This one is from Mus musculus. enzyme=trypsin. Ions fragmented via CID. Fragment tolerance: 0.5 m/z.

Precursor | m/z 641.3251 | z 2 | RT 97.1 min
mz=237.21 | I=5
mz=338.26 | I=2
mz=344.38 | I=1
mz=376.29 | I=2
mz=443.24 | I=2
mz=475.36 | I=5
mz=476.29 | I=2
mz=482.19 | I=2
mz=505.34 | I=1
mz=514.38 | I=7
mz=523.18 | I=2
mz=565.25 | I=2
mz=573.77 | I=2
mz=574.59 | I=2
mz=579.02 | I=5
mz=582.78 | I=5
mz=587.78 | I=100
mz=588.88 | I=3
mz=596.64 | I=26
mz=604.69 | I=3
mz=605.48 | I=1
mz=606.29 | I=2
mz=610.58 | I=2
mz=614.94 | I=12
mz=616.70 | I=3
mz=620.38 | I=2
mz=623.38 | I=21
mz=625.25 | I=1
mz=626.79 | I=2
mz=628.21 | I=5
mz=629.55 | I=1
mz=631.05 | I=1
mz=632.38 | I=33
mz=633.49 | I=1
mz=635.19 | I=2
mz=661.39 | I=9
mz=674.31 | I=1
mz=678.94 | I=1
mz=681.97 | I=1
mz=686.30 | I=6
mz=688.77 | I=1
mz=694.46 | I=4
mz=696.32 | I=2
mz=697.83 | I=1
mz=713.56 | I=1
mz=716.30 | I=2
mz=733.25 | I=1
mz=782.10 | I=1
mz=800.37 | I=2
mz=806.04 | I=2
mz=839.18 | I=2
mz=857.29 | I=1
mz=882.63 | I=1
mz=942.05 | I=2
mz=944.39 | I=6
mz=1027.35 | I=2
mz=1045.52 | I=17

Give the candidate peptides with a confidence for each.
(+229.16)-NVGWNGSTFA (99%)

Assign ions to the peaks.
y2 at 237.21; b4 at 686.30; b7 at 944.39; b8 at 1045.52; b8-H2O at 1027.35; p-H2O 2+ at 632.38

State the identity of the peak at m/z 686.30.
Ion b4 is the peak at m/z 686.30: the first 4 residues (NVGW), charge 1+.